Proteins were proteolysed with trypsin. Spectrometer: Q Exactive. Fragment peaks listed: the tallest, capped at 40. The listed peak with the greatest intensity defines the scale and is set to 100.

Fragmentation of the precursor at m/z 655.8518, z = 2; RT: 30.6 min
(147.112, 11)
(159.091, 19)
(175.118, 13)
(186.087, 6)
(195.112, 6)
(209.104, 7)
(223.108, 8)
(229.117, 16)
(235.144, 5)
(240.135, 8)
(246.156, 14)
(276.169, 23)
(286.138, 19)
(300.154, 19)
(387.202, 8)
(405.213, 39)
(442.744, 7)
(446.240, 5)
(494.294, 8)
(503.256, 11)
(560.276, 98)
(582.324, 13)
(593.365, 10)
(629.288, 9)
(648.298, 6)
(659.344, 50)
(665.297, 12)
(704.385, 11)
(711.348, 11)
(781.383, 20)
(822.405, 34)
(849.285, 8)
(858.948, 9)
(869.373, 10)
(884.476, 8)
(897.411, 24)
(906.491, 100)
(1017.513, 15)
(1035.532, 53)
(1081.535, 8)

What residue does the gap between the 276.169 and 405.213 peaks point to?
A residue mass of 129.043, that of glutamate (E), matches the observed gap of 129.044.

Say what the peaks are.
147.11 y1 +K, 494.29 y4 +SFI, 593.37 y5 +V, 906.49 y8 +PTD, 1035.53 y9 +E, 276.17 b2 +FK, 405.21 b3 +E, 387.20 b3-H2O

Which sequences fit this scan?
FKEPTDVSFIK, confident

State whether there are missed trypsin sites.
Yes; the enzyme missed 1, after K2.

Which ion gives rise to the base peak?
The peak at m/z 906.491 is y8: the last 8 residues (PTDVSFIK), charge 1+.